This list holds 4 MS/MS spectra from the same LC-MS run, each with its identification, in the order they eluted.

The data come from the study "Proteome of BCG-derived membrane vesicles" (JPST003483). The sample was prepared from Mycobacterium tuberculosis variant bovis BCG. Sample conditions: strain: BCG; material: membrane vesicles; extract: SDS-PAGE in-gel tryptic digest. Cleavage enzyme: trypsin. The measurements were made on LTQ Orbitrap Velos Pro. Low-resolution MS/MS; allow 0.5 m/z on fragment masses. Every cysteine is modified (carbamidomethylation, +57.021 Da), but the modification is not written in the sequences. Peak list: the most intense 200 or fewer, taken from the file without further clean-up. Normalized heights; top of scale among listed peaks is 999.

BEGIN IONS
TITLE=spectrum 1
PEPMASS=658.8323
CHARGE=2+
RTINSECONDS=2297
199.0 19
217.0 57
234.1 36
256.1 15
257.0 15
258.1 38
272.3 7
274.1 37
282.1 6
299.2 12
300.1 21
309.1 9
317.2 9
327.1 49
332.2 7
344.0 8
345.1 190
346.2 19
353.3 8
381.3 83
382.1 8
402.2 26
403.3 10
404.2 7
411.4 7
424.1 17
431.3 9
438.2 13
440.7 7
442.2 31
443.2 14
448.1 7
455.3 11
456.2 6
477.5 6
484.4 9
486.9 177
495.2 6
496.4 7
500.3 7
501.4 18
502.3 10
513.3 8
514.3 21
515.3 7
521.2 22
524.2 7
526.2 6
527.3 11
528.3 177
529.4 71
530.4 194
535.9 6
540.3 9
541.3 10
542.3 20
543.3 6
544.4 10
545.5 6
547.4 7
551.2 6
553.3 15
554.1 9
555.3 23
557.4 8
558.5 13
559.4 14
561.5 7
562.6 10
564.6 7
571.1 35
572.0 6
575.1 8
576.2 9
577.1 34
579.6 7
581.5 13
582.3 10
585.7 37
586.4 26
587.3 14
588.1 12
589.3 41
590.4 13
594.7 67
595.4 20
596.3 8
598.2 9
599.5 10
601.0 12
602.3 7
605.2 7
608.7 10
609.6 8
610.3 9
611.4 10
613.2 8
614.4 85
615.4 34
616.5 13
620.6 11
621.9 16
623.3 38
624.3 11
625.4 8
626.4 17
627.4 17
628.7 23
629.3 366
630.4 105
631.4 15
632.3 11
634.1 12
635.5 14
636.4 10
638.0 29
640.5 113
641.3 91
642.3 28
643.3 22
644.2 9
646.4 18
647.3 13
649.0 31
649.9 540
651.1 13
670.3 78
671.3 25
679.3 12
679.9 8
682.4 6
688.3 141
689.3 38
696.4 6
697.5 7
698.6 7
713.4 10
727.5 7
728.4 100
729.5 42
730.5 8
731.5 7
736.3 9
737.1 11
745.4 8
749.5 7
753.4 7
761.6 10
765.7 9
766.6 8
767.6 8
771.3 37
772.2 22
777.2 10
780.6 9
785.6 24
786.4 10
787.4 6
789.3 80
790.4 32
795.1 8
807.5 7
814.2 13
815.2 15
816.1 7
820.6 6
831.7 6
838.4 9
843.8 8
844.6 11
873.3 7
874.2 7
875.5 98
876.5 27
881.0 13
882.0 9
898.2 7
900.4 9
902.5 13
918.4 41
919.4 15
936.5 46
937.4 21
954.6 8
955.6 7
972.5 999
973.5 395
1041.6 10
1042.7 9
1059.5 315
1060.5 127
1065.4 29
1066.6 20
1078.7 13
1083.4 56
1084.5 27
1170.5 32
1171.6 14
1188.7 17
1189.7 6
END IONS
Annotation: 217.0: y(2)-NH3 | 234.1: y(2) | 258.1: b(3) | 327.1: b(4)-H2O | 345.1: b(4) | 381.3: y(3) | 382.1: y(3) isotope | 442.2: b(5) | 486.9: y(8)++ | 528.3: y(4) | 529.4: y(4) isotope | 530.4: y(9)++ | 589.3: b(6) | 590.4: b(6) isotope | 614.4: y(11)-H2O++ | 623.3: y(11)++ | 629.3: y(5) | 630.4: y(5) isotope | 649.9: precursor-H2O++ | 670.3: b(7)-H2O | 671.3: b(7)-H2O isotope | 688.3: b(7) | 689.3: b(7) isotope | 728.4: y(6) | 729.5: y(6) isotope | 771.3: b(8)-H2O | 772.2: b(8)-H2O isotope | 789.3: b(8) | 790.4: b(8) isotope | 875.5: y(7) | 876.5: y(7) isotope | 918.4: b(9)-H2O | 919.4: b(9)-H2O isotope | 936.5: b(9) | 937.4: b(9) isotope | 972.5: y(8) | 973.5: y(8) isotope | 1059.5: y(9) | 1060.5: y(9) isotope | 1065.4: b(10)-H2O | 1066.6: b(10)-H2O isotope | 1083.4: b(10) | 1084.5: b(10) isotope | 1170.5: b(11) | 1171.6: b(11) isotope
Peptide candidates:
#1 AGESPFVTFFSK [confident, 99%]

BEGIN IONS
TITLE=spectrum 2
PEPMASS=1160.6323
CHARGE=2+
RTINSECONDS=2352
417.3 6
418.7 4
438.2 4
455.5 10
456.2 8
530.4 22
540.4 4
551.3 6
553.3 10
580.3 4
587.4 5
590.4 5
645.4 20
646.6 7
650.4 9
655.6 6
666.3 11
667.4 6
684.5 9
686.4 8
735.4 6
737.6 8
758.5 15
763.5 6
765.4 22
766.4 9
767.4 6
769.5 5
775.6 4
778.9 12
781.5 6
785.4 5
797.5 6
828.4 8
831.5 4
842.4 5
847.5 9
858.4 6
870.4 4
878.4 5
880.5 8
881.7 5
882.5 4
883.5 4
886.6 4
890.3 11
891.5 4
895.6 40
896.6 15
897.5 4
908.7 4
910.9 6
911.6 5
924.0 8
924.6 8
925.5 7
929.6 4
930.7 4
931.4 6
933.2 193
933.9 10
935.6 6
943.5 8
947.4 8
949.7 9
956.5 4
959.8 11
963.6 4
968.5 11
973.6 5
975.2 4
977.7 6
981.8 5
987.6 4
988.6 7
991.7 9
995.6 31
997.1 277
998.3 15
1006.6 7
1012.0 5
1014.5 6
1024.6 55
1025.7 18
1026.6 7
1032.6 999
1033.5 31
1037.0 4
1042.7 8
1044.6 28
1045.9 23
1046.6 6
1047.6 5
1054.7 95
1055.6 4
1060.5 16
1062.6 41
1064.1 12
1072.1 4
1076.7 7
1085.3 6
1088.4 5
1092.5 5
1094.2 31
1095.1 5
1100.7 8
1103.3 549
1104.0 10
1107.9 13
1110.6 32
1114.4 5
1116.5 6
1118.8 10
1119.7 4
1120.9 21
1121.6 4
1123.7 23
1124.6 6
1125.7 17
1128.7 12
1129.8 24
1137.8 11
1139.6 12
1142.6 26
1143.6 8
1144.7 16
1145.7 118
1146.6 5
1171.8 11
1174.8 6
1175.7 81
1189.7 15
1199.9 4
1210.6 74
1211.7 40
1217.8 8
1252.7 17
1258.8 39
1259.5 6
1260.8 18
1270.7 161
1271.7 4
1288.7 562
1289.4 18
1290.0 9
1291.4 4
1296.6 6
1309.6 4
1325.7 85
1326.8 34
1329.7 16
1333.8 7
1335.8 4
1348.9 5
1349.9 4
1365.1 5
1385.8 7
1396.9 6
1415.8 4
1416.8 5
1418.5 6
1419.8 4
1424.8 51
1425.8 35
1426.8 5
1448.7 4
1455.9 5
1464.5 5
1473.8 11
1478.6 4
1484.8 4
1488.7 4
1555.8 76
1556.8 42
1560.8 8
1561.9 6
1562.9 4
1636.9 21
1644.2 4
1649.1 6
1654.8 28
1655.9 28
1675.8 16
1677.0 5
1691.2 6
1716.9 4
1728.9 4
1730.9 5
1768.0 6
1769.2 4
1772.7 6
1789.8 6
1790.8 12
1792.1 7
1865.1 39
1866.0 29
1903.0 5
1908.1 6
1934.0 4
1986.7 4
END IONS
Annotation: 1032.6: y(9) | 1033.5: y(9) isotope | 1044.6: b(11)-H2O | 1062.6: b(11) | 1145.7: y(10) | 1146.6: y(10) isotope | 1175.7: b(12) | 1258.8: y(11) | 1270.7: b(13)-H2O | 1271.7: b(13)-H2O isotope | 1288.7: b(13) | 1555.8: a(16) | 1636.9: y(15)
Peptide candidates:
#1 LLDTAAVYGSALIPPTFSSQLR [probable, 90%]

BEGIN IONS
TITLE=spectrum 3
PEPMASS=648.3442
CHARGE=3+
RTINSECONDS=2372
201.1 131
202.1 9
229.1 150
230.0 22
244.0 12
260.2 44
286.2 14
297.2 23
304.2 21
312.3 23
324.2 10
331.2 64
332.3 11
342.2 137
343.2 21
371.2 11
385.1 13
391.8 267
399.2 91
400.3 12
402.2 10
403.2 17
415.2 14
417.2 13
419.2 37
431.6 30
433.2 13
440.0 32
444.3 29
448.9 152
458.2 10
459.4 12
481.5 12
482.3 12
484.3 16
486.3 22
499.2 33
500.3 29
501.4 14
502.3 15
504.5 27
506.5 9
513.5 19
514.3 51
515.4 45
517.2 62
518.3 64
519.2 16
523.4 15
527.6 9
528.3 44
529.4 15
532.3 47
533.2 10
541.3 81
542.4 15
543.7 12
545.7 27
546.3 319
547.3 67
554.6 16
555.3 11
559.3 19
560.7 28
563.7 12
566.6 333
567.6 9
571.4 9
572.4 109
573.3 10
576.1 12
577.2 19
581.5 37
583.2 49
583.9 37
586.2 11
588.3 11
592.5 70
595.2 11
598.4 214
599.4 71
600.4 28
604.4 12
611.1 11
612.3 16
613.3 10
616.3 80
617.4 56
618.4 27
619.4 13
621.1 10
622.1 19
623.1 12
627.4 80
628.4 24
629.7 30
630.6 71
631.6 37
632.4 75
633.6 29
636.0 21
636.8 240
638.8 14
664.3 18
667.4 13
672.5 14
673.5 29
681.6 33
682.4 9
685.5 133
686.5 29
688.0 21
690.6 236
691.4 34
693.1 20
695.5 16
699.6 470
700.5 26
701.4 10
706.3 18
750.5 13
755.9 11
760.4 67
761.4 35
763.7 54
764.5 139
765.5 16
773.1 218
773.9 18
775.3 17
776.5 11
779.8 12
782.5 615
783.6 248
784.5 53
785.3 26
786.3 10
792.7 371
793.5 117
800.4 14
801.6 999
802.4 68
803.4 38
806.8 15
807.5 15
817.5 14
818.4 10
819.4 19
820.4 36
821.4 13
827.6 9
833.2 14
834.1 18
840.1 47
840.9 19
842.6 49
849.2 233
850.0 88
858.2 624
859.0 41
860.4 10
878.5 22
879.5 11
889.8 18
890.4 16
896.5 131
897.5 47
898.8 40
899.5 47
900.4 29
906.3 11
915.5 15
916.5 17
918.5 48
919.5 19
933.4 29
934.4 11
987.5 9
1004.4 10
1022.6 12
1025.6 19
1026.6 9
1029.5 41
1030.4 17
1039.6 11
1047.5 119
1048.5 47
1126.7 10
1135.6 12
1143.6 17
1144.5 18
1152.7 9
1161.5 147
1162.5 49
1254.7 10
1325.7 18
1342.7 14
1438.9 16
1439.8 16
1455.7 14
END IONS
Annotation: 201.1: a(2) | 229.1: b(2) | 260.2: y(2) | 331.2: y(3) | 342.2: b(3) | 391.8: y(8)++ | 399.2: b(4) | 400.3: b(4) isotope | 444.3: y(4) | 448.9: y(9)++ | 518.3: a(5) | 528.3: b(5)-H2O | 529.4: b(5)-H2O isotope | 541.3: y(5) | 542.4: y(5) isotope | 546.3: b(5) | 547.3: b(5) isotope | 572.4: b(11)-H2O++ | 592.5: y(12)++ | 598.4: y(6) | 599.4: y(6) isotope | 627.4: b(6)-H2O | 628.4: b(6)-H2O isotope | 685.5: y(7) | 686.5: y(7) isotope | 690.6: y(14)-H2O++ | 699.6: y(14)++ | 760.4: b(7) | 761.4: b(7) isotope | 764.5: y(8)-H2O or y(15)-NH3++ | 773.1: y(15)++ | 782.5: y(8) | 783.6: y(8) isotope | 801.6: y(16)++ | 858.2: y(17)++ | 878.5: y(9)-H2O | 879.5: y(9)-H2O isotope | 896.5: y(9) | 897.5: y(9) isotope | 918.5: b(9) | 919.5: b(9) isotope | 1029.5: b(10)-H2O | 1030.4: b(10)-H2O isotope | 1047.5: b(10) | 1048.5: b(10) isotope | 1161.5: b(11) | 1162.5: b(11) isotope
Peptide candidates:
#1 DLLGFVDGTENPSGPIAIK [confident, 99%]

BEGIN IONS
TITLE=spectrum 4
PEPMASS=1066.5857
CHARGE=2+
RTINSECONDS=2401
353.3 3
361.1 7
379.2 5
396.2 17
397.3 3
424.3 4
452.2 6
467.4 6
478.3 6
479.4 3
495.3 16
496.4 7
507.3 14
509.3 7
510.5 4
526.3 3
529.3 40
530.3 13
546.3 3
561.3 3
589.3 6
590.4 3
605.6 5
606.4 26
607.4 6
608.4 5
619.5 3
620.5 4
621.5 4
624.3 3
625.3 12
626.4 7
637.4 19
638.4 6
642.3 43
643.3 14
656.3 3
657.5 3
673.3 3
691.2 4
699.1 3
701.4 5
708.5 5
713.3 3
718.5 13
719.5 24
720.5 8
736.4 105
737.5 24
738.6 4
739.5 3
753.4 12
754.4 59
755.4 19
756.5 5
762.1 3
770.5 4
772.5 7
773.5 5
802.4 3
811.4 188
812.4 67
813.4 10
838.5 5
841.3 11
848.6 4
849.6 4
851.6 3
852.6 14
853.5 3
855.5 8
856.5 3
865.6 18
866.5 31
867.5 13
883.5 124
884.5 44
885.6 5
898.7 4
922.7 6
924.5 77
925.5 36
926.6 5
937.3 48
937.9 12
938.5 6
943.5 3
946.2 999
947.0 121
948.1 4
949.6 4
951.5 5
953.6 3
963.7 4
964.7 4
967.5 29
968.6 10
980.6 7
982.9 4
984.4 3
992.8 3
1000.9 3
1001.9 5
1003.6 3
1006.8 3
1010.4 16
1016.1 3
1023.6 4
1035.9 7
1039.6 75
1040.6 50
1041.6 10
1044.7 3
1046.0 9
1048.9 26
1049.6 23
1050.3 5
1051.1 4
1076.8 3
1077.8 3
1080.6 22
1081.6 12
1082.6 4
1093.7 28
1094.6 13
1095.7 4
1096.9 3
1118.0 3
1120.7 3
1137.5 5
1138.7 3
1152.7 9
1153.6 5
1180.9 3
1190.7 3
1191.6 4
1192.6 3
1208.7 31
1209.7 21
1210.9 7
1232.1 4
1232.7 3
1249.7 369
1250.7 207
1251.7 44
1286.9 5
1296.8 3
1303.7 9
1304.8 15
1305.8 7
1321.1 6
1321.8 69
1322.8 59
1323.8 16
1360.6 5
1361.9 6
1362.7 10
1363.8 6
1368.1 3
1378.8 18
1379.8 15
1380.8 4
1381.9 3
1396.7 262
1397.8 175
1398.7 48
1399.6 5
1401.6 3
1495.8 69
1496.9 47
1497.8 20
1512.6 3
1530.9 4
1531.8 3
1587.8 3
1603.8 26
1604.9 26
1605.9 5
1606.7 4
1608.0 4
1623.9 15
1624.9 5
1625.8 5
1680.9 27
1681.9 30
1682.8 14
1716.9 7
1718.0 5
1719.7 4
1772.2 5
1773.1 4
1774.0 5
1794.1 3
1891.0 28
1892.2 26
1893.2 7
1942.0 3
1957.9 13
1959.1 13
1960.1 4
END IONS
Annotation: 529.3: y(4) | 530.3: y(4) isotope | 719.5: b(7)-NH3 | 720.5: b(7)-NH3 isotope | 736.4: b(7) | 754.4: y(6) | 755.4: y(6) isotope | 811.4: y(7) | 866.5: b(8)-NH3 | 867.5: b(8)-NH3 isotope | 883.5: b(8) | 884.5: b(8) isotope | 924.5: y(8) | 925.5: y(8) isotope | 946.2: y(17)++ | 1039.6: y(9) | 1040.6: y(9) isotope | 1093.7: b(10) | 1094.6: b(10) isotope | 1208.7: b(11) | 1209.7: b(11) isotope | 1249.7: y(11) | 1250.7: y(11) isotope | 1321.8: b(12) | 1322.8: b(12) isotope | 1396.7: y(12) | 1397.8: y(12) isotope | 1495.8: y(13) | 1496.9: y(13) isotope | 1603.8: b(15) | 1604.9: b(15) isotope | 1680.9: y(15) | 1681.9: y(15) isotope | 1891.0: y(17) | 1892.2: y(17) isotope
Peptide candidates:
#1 IQPLGQVFPIDIGPQPAWR [confident, 99%]